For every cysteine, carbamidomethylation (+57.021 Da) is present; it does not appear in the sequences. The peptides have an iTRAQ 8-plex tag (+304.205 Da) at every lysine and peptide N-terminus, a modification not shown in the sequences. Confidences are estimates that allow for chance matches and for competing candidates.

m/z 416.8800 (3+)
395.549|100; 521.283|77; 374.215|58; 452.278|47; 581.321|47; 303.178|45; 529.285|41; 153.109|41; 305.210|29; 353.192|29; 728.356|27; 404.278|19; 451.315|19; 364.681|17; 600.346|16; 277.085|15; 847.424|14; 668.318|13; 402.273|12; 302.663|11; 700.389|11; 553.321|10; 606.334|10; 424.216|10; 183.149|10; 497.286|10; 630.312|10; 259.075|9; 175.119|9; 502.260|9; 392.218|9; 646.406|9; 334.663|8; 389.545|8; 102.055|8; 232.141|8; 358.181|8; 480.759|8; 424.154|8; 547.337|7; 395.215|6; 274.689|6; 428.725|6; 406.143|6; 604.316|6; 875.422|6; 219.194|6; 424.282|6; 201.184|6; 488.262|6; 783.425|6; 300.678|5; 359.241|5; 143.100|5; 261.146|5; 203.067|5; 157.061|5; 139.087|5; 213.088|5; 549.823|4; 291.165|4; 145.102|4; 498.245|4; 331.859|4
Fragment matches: y1 +R (175.12) | y2 +G (232.14) | y3 +A (303.18) | y4 +A (374.22) | y5 +F (521.28) | y5 2+ (261.15) | y6 +M(ox) (668.32) | y6 2+ (334.66) | b1 +F (452.28) | b2 +E (581.32) | b3 +M(ox) (728.36) | b4 +F (875.42) | y6-CH4SO (604.32) | y6-CH4SO 2+ (302.66) | a1 (424.28) | a2 (553.32) | p-CH4SO 3+ (395.55) | internal EM(ox)F-H2O (406.14) | internal EM(ox)F (424.15) | imm(E) (102.06) | intact tag (305.21)
Best match: FEM(ox)FAAGR 99%
Modified residues: oxidation on M3
Calculated mass: 1247.6275 Da
Mass error: -7.5 ppm
Matched intensity: 54%
Neutral mass: 1247.618 Da
Order not fixed by the main ion series: none

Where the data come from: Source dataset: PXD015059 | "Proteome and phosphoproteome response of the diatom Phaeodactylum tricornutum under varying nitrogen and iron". The biological material was derived from Phaeodactylum tricornutum. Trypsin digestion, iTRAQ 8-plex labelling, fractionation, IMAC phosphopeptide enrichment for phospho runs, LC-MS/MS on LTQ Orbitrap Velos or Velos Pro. The protein sample was treated with trypsin for digestion. MS/MS acquired on LTQ Orbitrap Velos.